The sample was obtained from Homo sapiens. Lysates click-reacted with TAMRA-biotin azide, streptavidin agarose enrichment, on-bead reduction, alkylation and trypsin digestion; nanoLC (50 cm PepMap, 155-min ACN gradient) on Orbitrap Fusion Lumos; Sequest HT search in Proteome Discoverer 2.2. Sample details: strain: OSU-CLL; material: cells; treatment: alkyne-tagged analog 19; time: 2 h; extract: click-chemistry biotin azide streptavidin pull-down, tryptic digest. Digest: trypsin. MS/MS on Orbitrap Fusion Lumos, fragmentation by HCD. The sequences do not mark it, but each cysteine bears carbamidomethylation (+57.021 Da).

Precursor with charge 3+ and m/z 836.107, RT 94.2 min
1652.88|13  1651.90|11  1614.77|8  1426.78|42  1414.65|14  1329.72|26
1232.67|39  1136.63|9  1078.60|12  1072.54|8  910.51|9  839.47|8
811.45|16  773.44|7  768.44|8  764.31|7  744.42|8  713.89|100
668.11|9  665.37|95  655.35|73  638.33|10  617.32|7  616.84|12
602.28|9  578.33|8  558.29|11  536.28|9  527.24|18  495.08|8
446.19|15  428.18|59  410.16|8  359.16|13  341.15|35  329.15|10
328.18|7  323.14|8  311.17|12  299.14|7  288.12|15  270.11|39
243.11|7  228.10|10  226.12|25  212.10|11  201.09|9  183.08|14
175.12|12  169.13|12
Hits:
- (+42.01)-SASASVGGPVPQPPPGPAAALPPGSAAR - firm, 99%
Modified residues: acetylation on the N-terminus | Formula: C110H176N32O35 | Cleavages seen: 16 of 27 | Source protein: UV radiation resistance-associated gene protein (UVRAG, Q9P2Y5) | Protein positions: 2-29 | Organism: Homo sapiens
Matched peaks: y1 (175.12), b2-H2O (183.08), b2 (201.09), internal-GGP (212.10), internal-PQ (226.12), b3-H2O (270.11), b3 (288.12), internal-VGGP (311.17), y7++ (328.18), b4-H2O (341.15), b4 (359.16), b5-H2O (428.18), b5 (446.19), b6-H2O (527.24), y6 (558.29), b7 (602.28), y14++ (616.84), y7-NH3 (638.33), y7 (655.35), y15++ (665.37), y16++ (713.89), y8 (768.44), y9 (839.47), y10 (910.51), y12 (1078.60), y14 (1232.67), y15 (1329.72), y16 (1426.78), y18 (1651.90)